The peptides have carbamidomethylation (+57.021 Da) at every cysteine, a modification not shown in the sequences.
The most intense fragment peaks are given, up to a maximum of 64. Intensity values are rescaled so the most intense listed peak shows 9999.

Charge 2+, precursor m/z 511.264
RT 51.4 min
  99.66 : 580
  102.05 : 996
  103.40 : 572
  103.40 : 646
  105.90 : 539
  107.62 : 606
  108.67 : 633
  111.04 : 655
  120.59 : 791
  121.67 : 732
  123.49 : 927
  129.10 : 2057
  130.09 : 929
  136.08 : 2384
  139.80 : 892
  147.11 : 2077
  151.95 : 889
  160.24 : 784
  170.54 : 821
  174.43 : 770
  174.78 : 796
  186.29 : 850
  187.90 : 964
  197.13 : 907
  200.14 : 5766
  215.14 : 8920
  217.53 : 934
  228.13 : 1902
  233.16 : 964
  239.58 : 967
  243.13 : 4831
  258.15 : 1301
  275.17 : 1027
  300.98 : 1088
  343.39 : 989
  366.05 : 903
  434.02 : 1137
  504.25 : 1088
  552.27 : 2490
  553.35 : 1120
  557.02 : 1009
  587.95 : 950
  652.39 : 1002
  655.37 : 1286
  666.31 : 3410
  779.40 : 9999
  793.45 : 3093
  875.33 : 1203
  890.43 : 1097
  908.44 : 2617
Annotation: 147.11 y1+; 552.27 y4+; 666.31 y5+; 779.40 y6+; 908.44 y7+; 243.13 b2+; 129.10 y1-H2O+; 130.09 y1-NH3+; 258.15 y2-H2O+; 890.43 y7-H2O+; 215.14 a2+; 200.14 IN-CO internal; 228.13 IN internal; 504.25 EINF internal; 102.05 immonium E
Assignment: LEINFEEK
P(correct): 0.99
Runners-up: none in contention
Mods: none
Chemical formula: C46H72N10O16
Calculated monoisotopic mass: 1020.5128 Da
Intensity explained: 59%
Bonds covered: 5 of 7
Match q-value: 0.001
From protein: Repetitive organellar protein, putative (PBANKA_0301000, A0A509AHG7)
Residues: 253-260
Measured neutral mass: 1020.513 Da
Residues whose order the peaks leave open: F5-E7

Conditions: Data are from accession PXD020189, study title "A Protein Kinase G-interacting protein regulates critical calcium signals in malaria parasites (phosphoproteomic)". The sample derives from Plasmodium berghei ANKA. Recorded for this sample: strain: ANKA. Proteolysis: trypsin. MS instrument: Orbitrap Fusion Lumos.